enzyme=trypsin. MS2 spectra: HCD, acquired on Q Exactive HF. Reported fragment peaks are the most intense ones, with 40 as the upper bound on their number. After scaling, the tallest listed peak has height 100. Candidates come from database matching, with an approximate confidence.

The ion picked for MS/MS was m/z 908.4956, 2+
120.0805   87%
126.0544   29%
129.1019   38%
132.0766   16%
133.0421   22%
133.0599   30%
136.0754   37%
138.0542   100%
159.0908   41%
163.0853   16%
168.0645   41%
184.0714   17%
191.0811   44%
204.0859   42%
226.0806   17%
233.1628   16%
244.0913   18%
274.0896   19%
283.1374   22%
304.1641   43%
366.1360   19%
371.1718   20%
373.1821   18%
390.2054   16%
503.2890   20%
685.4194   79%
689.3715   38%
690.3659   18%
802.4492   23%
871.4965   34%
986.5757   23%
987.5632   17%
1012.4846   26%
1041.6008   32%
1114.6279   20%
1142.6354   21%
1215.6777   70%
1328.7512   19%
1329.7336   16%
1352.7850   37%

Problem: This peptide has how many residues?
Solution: A total of 15 residues.

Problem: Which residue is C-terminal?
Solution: Lysine [K].

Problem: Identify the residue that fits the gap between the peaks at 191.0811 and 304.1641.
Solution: Spacing 113.0830 -> leucine or isoleucine (L/I), residue mass 113.0841.

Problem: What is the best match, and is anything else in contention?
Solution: (carb)-FIC(cam)PLTGLWPINTLK
Probability: 90%
Lower-ranked matches: none

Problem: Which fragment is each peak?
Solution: imm F = 120.0805, y1-18 = 129.1019, imm C(cam) = 133.0421, imm W = 159.0908, a1 = 163.0853, b1 = 191.0811, b2 = 304.1641, internal-IC(cam)P = 371.1718, y6 = 685.4194, y7 = 871.4965, y9 = 1041.6008, y12 = 1352.7850